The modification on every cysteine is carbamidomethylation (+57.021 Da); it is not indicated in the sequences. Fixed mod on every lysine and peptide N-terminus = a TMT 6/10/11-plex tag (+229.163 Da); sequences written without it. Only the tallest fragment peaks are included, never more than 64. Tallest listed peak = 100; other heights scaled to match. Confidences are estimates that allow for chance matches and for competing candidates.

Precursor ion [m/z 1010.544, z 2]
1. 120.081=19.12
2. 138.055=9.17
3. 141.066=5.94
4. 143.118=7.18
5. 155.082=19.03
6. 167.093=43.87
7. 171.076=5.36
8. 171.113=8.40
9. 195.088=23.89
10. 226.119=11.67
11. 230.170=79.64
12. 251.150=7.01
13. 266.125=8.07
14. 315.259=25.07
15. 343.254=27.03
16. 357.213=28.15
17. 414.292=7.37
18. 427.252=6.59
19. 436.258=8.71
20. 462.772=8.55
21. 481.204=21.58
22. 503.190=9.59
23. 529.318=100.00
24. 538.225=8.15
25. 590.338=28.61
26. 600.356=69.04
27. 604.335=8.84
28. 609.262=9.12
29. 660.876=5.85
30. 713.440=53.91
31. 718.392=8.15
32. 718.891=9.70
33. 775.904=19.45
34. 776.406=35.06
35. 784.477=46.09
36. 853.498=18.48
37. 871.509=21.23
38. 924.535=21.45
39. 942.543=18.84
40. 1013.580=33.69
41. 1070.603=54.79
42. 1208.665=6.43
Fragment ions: 357.213 [y4+], 343.254 [b1+ +I], 414.292 [b2+ +A], 529.318 [b3+ +D], 600.356 [b4+ +A], 713.440 [b5+ +L], 784.477 [b6+ +A], 871.509 [b7+ +S], 942.543 [b8+ +A], 1013.580 [b9+ +A], 1070.603 [b10+ +G], 604.335 [b11++ +H], 660.876 [b12++ +L], 718.392 [b13++ +D], 775.904 [b14++ +D], 853.498 [b7-H2O+], 924.535 [b8-H2O+], 315.259 [a1+], 155.082 [PG internal], 167.093 [GH-CO internal], 195.088 [GH internal], 226.119 [PGA internal], 251.150 [HL internal], 266.125 [AGH internal], 481.204 [HLDD internal], 230.170 [tag ion], 718.891 [b13++ M+1], 776.406 [b14++ M+1]
Proposed sequence: IADALASAAGHLDDLPGAL
Reliability: near certain
Other contenders: none
Elemental formula: C86[13C]4H147N22[15N]O29 | Calculated monoisotopic mass: 2019.0840 Da | Matched intensity: 85% | Cleavages seen: 15 of 18 | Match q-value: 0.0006 | Source protein: Alpha-globin (Hbat1, A8DUV1) | Position in protein: 63-81 | Organism: Mus musculus | Neutral mass: 2019.073 Da | Cleavage: one end was not made by the enzyme | Order taken from the database: P16-L19

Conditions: Biological source: Mus musculus. Sample conditions: material: liver. Protease used: trypsin. These spectra were measured on Q Exactive HF.